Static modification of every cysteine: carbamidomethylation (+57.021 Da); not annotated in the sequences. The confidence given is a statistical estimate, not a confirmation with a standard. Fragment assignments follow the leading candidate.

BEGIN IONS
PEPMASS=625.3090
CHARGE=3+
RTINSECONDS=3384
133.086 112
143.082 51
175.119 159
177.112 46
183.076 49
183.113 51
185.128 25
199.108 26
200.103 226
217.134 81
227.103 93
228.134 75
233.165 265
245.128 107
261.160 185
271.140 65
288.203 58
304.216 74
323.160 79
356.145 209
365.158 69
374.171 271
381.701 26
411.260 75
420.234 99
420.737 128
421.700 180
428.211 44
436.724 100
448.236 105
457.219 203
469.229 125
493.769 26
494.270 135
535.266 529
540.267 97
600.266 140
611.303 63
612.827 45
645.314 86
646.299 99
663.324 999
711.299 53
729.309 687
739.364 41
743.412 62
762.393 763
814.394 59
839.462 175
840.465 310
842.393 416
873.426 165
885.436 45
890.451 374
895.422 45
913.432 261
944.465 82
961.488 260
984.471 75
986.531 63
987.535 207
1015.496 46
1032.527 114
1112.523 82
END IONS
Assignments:
175.119,y1
288.203,y2
448.236,y3
535.266,y4
663.324,y5
762.393,y6
381.701,y6^2+
890.451,y7
961.488,y8
1032.527,y9
245.128,b2
374.171,b3
600.266,b5
729.309,b6
842.393,b7
913.432,b8
984.471,b9
1112.523,b10
645.314,y5-H2O
646.299,y5-NH3
323.160,y5-H2O^2+
873.426,y7-NH3
436.724,y7-H2O^2+
944.465,y8-NH3
1015.496,y9-NH3
711.299,b6-H2O
895.422,b8-H2O
217.134,a2
814.394,a7
885.436,a8
143.082,internal AA
185.128,internal LA
199.108,internal EP-CO
200.103,internal AQ
227.103,internal EP
228.134,internal QV
271.140,internal AAQ
356.145,internal EPE
469.229,internal PEEL
540.267,internal PEELA
611.303,internal PEELAA
Best candidate: PFEPEELAAQVQSCLR
Estimated confidence: 99%
Formula: C81H128N22O27S
Matched intensity: 74%
Protein match: NarL subfamily (slr1909, P73104)
Protein positions: 111-126
Protein's organism: Synechocystis sp.
Residues the ladder does not order: P1-F2, P4-E5

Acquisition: The sample was sourced from Synechocystis sp. PCC 6803 substr. GT-I. Recorded for this sample: strain: PCC 6803 substrain GT-I; material: cells; medium: BG-11; setting: turbidostat photobioreactor, artificial day-night light regime, 7% CO2. Proteins were proteolysed with trypsin. Acquisition: HCD on Q Exactive HF.